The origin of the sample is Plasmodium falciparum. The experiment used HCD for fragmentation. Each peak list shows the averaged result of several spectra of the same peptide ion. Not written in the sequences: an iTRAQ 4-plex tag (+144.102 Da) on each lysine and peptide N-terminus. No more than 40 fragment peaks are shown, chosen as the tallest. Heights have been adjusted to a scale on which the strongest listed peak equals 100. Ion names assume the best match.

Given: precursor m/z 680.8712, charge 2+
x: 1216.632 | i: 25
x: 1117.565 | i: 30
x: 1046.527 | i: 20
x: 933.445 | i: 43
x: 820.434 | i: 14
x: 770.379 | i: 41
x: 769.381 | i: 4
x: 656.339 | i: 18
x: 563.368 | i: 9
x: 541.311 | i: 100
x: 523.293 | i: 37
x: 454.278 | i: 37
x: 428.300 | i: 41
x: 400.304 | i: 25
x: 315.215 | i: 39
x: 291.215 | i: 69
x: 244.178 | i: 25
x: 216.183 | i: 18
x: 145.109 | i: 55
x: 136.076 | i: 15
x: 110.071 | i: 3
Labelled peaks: {"136.076": "immonium Y", "145.109": "intact tag", "216.183": "a1", "244.178": "b1", "291.215": "y1", "315.215": "b2", "400.304": "a3", "428.300": "b3", "454.278": "y2", "523.293": "y3-H2O", "541.311": "y3", "656.339": "y4", "770.379": "y5", "820.434": "b6", "933.445": "y6", "1046.527": "y7", "1117.565": "y8"}
Interpretation: VALYNDSYK
How sure: near certain, 99%
PTMs: only the fixed ones; Elemental formula: C57[13C]6H97N13[15N]2O18; Monoisotopic mass: 1359.7278 Da; Intensity explained: 94%; Backbone bonds with an ion: 8 of 8; Residues whose order the peaks leave open: none